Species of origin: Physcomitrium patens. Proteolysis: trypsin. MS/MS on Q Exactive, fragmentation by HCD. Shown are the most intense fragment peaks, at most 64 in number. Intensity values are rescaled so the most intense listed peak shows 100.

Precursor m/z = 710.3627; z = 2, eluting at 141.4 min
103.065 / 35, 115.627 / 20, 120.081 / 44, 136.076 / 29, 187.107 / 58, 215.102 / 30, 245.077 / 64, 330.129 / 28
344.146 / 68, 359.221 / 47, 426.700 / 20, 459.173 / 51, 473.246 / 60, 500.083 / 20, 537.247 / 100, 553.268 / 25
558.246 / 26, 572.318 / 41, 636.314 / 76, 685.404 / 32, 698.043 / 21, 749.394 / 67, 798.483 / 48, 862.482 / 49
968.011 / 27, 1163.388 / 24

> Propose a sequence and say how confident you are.
DVDEVLLVGGM(+15.99)TR
Probability: 0.99
Other candidates: none

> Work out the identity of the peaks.
187.107 [a2]; 215.102 [b2]; 245.077 [int(DE)]; 330.129 [b3]; 344.146 [int(VDE)]; 459.173 [b4]; 473.246 [y5-CH4SO]; 537.247 [y5]; 558.246 [b5]; 572.318 [y6-CH4SO]; 636.314 [y6]; 685.404 [y7-CH4SO]; 749.394 [y7]; 798.483 [y8-CH4SO]; 862.482 [y8]

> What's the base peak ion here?
m/z 537.247 is identified as y5, representing the last 5 residues (GGMTR), charge 1+.

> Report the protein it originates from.
Uncharacterized protein (LOC112275610, A0A7I4FJL9), residues 380 to 392 (not unique: other genes encoding it, 2).